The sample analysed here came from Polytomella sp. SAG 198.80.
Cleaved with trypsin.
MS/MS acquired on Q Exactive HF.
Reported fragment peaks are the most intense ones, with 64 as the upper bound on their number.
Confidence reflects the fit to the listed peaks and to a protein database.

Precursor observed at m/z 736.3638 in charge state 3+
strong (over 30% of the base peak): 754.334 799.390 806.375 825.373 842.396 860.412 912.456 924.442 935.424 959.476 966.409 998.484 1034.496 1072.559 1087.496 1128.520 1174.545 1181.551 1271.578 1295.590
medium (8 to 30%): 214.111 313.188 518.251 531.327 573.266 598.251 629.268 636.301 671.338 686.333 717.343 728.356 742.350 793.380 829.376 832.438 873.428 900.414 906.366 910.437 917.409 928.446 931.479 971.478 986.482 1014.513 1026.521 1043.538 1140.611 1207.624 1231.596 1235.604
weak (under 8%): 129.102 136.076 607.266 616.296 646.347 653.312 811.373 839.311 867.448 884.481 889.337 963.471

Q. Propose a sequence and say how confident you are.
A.
* LAGDKADQINFVEC(+57.02)DIRDK, probability 99%

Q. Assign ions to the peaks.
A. 531.327: y(4); 646.347: y(5); 806.375: y(6); 935.424: y(7); 1034.496: y(8); 1181.551: y(9); 1295.590: y(10); 671.338: b(7); 799.390: b(8); 1026.521: b(10); 129.102: y(1)-H2O; 917.409: y(7)-H2O; 653.312: b(7)-H2O

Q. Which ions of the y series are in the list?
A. y4, y5, y6, y7, y8, y9 and y10.

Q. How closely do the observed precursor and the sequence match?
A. Calculated m/z 736.3636 implies an error of +0.3 ppm.

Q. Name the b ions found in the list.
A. b7, b8 and b10.